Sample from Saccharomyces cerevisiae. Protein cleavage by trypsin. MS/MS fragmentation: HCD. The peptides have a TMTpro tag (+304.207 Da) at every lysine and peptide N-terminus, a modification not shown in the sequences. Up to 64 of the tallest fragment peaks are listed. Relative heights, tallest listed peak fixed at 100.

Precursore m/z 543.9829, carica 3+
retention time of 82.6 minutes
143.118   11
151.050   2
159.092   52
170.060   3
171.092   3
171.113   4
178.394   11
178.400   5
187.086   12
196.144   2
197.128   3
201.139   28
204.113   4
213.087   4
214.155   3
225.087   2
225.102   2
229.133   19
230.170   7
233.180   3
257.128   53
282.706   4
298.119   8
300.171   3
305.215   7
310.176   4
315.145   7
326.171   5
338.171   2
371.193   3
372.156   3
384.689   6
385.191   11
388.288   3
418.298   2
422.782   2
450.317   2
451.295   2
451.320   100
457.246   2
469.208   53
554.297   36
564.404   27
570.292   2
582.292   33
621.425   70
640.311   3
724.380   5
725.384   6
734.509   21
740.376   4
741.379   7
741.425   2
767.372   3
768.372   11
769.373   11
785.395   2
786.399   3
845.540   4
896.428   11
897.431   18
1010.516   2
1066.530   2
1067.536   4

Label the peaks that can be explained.
- y2++, 282.706
- cleaved tag, 305.215
- y1+, 451.320
- y2+, 564.404
- y3+, 621.425
- y4+, 734.509
- b5+, 896.428
- b7+, 1066.530

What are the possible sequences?
DPYDTLGLK, 0.85

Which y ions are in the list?
y1, y2, y3 and y4.

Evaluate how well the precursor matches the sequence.
Referenced to the computed m/z of 543.9830, the error is -0.1 ppm.

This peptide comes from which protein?
DnaJ homolog 1, mitochondrial (MDJ1, P35191), residues 61 to 69.